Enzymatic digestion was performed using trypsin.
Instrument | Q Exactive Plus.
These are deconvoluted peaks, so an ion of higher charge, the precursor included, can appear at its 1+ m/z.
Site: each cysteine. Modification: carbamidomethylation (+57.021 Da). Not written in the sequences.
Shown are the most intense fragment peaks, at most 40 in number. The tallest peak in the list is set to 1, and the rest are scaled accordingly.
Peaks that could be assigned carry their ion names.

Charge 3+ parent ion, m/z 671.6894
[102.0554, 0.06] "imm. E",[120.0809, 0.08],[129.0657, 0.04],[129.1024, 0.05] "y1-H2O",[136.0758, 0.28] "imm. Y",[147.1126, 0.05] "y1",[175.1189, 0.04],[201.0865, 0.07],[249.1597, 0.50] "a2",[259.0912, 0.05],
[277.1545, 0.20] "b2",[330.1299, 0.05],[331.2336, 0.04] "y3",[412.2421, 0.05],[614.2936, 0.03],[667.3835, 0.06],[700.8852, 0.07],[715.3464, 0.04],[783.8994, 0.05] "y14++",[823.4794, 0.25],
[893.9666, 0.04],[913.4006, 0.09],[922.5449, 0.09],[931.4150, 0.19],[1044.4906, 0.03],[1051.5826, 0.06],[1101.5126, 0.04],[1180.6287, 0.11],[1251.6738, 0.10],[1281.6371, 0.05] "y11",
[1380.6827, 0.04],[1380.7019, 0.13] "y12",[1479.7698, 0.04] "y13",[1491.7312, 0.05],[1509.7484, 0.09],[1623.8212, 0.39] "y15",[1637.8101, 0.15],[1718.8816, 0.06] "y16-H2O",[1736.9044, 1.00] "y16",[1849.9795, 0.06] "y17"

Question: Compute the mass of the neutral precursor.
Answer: The calculation (m/z − 1.00728) × 3 returns 2012.046 Da.

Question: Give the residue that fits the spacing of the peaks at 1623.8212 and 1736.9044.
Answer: Observed 113.0832, residue mass 113.0841, matched to leucine or isoleucine (L/I).

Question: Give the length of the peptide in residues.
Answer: A total of 18 residues.

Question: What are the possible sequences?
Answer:
1. YILGSVVDSEKNYVDALK - 99%

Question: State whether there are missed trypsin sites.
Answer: Yes, 1: after K11.

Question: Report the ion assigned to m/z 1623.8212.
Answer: That's y15 at m/z 1623.8212, in other words the last 15 residues (GSVVDSEKNYVDALK), charge 1+.

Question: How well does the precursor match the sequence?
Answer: The calculated m/z is 671.6895, so the error is -0.1 ppm.

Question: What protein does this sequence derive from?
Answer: Rho guanine nucleotide exchange factor 10 (ARHGEF10, O15013), residues 424 to 441.